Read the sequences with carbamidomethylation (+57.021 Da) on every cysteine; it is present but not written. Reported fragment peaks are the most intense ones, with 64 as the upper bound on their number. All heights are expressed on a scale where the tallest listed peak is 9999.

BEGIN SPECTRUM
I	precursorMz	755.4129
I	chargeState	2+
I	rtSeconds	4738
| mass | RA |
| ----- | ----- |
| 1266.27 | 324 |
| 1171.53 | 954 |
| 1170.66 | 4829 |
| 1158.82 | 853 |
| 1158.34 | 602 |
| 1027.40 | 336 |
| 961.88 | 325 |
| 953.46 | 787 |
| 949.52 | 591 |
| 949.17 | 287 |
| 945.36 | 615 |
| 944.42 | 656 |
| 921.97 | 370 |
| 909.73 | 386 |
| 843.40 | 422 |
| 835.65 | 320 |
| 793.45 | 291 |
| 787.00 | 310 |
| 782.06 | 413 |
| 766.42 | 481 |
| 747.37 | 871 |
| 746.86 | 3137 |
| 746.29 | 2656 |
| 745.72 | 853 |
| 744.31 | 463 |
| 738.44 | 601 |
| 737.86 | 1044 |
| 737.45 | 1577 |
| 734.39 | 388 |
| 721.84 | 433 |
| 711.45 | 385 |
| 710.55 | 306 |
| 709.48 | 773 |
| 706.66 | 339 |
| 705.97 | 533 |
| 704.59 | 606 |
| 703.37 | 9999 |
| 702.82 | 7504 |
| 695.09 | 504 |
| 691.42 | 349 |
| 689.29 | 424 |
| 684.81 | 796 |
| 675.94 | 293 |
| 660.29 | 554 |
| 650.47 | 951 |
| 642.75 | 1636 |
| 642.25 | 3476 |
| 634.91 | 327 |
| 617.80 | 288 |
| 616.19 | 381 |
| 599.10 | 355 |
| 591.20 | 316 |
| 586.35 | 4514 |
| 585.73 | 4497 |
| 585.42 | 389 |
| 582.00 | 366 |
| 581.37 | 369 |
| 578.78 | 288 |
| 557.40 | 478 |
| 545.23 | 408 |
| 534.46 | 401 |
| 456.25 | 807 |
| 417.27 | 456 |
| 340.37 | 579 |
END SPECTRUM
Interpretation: LILPETGNDTPIAR, 90%
PTMs: none | Calculated monoisotopic mass: 1508.8199 Da | Explained intensity: 29% | Bonds covered: 6 of 13 | Protein match: Uncharacterized protein (AB1Y20_005499, A0AB34J4I1) | Organism: Prymnesium parvum | Precursor neutral mass: 1508.811 Da
Peak annotations: 340.37 -> b3 | 456.25 -> y4 | 557.40 -> y5 | 585.73 -> y11^2 | 642.25 -> y12^2 | 746.86 -> precursor-18^2 | 843.40 -> y8 | 944.42 -> y9 | 953.46 -> b9 | 1170.66 -> y11 | 1171.53 -> y11 13C

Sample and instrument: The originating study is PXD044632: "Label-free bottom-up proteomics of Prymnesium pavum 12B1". The sample was sourced from Prymnesium parvum. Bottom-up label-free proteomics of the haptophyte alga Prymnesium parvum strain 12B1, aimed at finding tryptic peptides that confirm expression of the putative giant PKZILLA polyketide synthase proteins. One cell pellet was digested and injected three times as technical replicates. Recorded for this sample: strain: 12B1; material: lyophilized cell pellet; extract: tryptic peptides (urea/SDS lysate). Protease for the digest: trypsin. The fragmentation method was CID, and the measurements were made on Orbitrap Fusion. Expect fragment mass errors of up to 0.5 m/z.